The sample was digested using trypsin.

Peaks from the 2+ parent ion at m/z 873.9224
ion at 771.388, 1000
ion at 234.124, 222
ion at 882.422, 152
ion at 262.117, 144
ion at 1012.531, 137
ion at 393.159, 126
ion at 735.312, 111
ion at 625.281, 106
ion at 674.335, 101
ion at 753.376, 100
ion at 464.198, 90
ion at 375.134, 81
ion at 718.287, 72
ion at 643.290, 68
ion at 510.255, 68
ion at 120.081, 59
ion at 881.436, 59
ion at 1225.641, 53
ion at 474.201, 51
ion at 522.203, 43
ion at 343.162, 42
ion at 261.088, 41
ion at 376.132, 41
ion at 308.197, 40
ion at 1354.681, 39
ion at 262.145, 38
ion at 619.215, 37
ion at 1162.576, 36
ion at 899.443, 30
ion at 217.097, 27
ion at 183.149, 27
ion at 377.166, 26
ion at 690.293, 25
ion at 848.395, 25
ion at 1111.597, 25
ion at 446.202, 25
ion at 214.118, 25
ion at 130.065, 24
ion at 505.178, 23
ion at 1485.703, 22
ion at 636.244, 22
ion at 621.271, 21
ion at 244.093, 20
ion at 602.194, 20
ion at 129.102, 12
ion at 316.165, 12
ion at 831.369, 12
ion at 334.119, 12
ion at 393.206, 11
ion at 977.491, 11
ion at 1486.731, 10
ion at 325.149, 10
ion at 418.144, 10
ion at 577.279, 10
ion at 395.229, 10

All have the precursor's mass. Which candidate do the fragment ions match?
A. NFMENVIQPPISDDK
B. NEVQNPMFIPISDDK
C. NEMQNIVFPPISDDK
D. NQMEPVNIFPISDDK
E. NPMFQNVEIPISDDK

NFMENVIQPPISDDK, listed as A.

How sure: confident
Annotation: 120.081 [immonium F], 129.102 [y1-H2O], 214.118 [NV internal], 234.124 [a2], 244.093 [EN internal], 261.088 [ME internal], 262.117 [b2], 308.197 [PPI internal], 325.149 [ENV-H2O internal], 343.162 [ENV internal], 375.134 [MEN internal], 376.132 [b3-NH3], 377.166 [y3], 393.159 [b3], 395.229 [PPIS internal], 464.198 [y4], 474.201 [MENV internal], 505.178 [b4-NH3], 510.255 [PPISD internal], 522.203 [b4], 577.279 [y5], 619.215 [b5-NH3], 625.281 [PPISDD internal], 636.244 [b5], 674.335 [y6], 718.287 [b6-NH3], 735.312 [b6], 753.376 [y7-H2O], 771.388 [y7], 831.369 [b7-NH3], 848.395 [b7], 881.436 [y8-H2O], 882.422 [y8-NH3], 899.443 [y8], 1012.531 [y9], 1111.597 [y10], 1225.641 [y11], 1354.681 [y12], 1485.703 [b13]